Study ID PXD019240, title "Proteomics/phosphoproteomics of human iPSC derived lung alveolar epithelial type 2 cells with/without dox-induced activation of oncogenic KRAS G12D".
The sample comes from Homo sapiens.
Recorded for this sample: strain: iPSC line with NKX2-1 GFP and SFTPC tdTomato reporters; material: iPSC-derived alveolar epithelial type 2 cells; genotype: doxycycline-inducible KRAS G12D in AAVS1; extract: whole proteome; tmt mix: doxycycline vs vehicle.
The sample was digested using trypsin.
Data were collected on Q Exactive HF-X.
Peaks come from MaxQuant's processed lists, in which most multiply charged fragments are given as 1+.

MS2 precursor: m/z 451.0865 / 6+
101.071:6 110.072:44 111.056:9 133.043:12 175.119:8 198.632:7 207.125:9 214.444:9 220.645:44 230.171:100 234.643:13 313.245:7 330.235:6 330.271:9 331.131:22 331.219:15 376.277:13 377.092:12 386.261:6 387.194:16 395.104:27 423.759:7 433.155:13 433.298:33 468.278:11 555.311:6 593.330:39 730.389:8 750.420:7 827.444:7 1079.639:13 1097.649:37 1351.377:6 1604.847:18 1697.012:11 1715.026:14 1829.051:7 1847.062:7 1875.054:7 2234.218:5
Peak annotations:
ion	m/z
y1 +K[TMT6plex]	376.277
y2 +G	433.298
y3 +C[Carbamidomethyl]	593.330
y4 +H	730.389
y5 +P	827.444
y9	1604.847
y13	2234.218
b1 +[TMT6plex]-T	331.219
b2 +H	468.278
b2(2+)	234.643
b3 +S	555.311
b6 +GQK[TMT6plex]	1097.649
b9 +PYK[TMT6plex]	1715.026
b10 +C[Carbamidomethyl]	1875.054
b6-18	1079.639
b9-18	1697.012
a10	1847.062
imm. Q	101.071
imm. H	110.072
imm. C(cam)	133.043
tag ion	230.171
Rank 1: [TMT6plex]-THSGQK[TMT6plex]PYK[TMT6plex]C[Carbamidomethyl]PHC[Carbamidomethyl]GK[TMT6plex]
Estimated confidence: very strong
Could also be: none close
Mods: a TMT 6/10/11-plex tag on the N-terminus, a TMT 6/10/11-plex tag on K6, a TMT 6/10/11-plex tag on K9, carbamidomethylation on C10, carbamidomethylation on C13 and a TMT 6/10/11-plex tag on K15
Chemical formula: C107[13C]16H197N29[15N]4O30S2
Intensity explained: 65%
Backbone bonds with an ion: 10 of 14
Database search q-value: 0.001
Protein match: Zinc finger protein 768 (ZNF768, Q9H5H4)
Stretches of unproven order: G4-K6, P7-K9